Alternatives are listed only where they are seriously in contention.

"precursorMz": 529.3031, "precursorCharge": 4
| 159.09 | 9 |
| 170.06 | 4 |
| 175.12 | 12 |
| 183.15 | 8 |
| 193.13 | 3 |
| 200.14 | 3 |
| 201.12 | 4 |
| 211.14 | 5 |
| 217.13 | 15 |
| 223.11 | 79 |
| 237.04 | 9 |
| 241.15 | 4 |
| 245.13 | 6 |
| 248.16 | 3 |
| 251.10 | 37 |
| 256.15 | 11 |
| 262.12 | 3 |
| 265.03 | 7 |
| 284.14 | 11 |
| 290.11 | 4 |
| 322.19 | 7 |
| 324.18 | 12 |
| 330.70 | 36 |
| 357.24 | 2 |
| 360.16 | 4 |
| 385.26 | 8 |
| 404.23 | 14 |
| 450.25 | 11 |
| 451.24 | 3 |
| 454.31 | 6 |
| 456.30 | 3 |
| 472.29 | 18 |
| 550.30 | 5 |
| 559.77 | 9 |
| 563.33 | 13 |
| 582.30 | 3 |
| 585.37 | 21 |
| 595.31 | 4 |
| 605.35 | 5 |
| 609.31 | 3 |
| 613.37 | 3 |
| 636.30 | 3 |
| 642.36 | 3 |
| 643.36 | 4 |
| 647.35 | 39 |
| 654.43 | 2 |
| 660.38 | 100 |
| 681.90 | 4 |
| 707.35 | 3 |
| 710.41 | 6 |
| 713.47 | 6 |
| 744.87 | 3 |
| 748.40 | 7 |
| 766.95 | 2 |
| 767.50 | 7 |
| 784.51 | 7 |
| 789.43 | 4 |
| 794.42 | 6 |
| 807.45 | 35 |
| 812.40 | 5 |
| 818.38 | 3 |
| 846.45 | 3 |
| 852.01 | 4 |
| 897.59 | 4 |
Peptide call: PWQGLIGHNDVLAKLSPLR - 99%
PTMs: none | Precursor mass error: +1.7 ppm | Matched intensity: 21% | Bonds covered: 14 of 18 | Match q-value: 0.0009 | Species: Bombyx mori
Assignments:
* 175.12 = y1
* 385.26 = y3
* 193.13 = y3^2+
* 472.29 = y4
* 585.37 = y5
* 713.47 = y6
* 357.24 = y6^2+
* 784.51 = y7
* 897.59 = y8
* 613.37 = y11^2+
* 681.90 = y12^2+
* 710.41 = y13^2+
* 766.95 = y14^2+
* 852.01 = y16^2+
* 284.14 = b2
* 582.30 = b5
* 559.77 = b10^2+
* 609.31 = b11^2+
* 256.15 = a2
* 159.09 = imm. W

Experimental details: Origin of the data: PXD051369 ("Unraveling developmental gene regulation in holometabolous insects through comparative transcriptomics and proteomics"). Organism(s): Bombyx mori. The sample: material: whole animal; time: pupa, day 3 post-pupation; stage: pupa. Proteolytic enzyme: trypsin. Instrument: Orbitrap Exploris 480; fragmentation: HCD.